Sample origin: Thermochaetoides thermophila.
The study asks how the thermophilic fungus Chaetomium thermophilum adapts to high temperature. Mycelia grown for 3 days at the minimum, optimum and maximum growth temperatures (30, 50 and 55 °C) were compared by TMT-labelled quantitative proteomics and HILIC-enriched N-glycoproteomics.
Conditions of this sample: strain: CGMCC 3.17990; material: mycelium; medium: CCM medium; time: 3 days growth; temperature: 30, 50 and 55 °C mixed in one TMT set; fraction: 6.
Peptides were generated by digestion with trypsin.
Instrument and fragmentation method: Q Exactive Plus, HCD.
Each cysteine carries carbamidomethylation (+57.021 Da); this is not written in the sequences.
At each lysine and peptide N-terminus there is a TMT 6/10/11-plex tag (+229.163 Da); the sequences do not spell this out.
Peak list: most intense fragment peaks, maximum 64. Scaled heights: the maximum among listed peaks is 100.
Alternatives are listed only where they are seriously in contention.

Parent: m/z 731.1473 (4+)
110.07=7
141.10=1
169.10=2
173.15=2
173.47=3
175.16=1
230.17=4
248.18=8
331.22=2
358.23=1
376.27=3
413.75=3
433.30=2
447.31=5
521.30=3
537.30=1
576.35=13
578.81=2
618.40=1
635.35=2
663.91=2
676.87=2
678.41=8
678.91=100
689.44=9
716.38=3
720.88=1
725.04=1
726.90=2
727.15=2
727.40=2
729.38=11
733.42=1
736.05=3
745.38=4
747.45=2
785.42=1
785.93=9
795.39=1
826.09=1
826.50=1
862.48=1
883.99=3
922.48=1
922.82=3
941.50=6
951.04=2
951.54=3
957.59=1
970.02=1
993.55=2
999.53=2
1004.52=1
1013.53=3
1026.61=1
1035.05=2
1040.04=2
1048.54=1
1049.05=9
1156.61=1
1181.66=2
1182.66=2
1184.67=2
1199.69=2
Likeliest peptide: QGPSQEKEDIPVNGSAHIEAK
Chance of being right: 0.90
Calculated monoisotopic mass: 2920.5863 Da
Precursor error: -9.0 ppm
Matched intensity: 29%
Protein match: CDP diacylglycerol-inositol 3-phosphatidyltransferase-like protein (CTHT_0006890, G0RYJ2)
Residues: 9-29
Stretches of unproven order: G2-Q5, E6-D9, P11-V12, G14-A16
Fragment annotation:
H immonium 110.07
whole tag 230.17
b1 358.23
y1 376.27
y5^2+ 413.75
y2 447.31
y8^2+ 521.30
y3 576.35
y4 689.44
b9-NH3^2+ 720.88
precursor-NH3^4+ 726.90
precursor-NH3^4+ isotope 727.15
b5 727.40
b9^2+ 729.38
b10^2+ 785.93
y5 826.50
b12^2+ 883.99
b15-NH3^2+ 1004.52
b16-NH3^2+ 1040.04